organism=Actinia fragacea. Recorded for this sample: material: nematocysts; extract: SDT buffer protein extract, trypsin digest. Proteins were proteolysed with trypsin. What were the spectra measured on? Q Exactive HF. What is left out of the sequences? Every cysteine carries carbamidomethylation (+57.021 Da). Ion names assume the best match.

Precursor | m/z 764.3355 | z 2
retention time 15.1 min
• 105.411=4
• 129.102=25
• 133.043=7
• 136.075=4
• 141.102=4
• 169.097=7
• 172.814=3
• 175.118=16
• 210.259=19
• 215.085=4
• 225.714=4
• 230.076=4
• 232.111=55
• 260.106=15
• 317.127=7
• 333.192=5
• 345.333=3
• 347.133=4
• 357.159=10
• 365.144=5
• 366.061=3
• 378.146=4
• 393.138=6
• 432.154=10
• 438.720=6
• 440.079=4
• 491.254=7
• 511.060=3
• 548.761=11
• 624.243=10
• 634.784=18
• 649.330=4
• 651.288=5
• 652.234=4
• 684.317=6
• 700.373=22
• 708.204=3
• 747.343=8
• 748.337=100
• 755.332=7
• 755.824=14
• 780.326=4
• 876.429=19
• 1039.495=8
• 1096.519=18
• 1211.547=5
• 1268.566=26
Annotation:
175.12,y1
491.25,y5
651.29,y6
748.34,y7
876.43,y8
438.72,y8²⁺
1039.50,y9
1096.52,y10
548.76,y10²⁺
1211.55,y11
1268.57,y12
634.78,y12²⁺
684.32,y13²⁺
260.11,b2
317.13,b3
432.15,b4
652.23,b6
780.33,b7
133.04,a1
232.11,a2
624.24,a6
755.33,precursor-H2O²⁺
755.82,precursor-NH3²⁺
230.08,internal GDG
393.14,internal GDGY
136.08,Y immonium
Peptide: CVGDGYKPCGSTAR
Confidence: secure
Calculated mass: 1526.6606 Da | Precursor error: -2.7 ppm | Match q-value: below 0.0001 | Observed mass: 1526.656 Da